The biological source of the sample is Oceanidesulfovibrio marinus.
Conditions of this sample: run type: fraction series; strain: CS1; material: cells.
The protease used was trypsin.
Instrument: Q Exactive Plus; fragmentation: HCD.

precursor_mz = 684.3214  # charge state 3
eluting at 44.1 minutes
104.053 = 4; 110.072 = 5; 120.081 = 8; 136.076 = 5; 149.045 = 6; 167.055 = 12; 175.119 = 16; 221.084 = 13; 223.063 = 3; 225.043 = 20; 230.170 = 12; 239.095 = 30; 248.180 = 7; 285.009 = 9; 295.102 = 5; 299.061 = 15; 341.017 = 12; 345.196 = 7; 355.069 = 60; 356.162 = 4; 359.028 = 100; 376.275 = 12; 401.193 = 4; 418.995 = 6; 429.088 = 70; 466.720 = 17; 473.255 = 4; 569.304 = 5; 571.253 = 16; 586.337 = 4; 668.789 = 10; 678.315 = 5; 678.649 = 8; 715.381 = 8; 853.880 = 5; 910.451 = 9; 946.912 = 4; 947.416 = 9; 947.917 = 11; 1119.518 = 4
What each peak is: 175.119 (y1 +R); 910.451 (y8); 668.789 (y12(2+)); 853.880 (y15(2+) +QLE); 345.196 (b1 +[+229.1629]-D); 473.255 (b2 +Q); 586.337 (b3 +L); 715.381 (b4 +E); 678.315 (parent-H2O(3+)); 678.649 (parent-NH3(3+)); 104.053 (imm(M)); 120.081 (imm(F)); 230.170 (cleaved tag)
Candidates:
- [+229.1629]-DQLESAMDAAGFQNFR with a sodium ion in place of a proton (+21.982 Da) (unlocalised) (40%)
Neutral mass: 2049.942 Da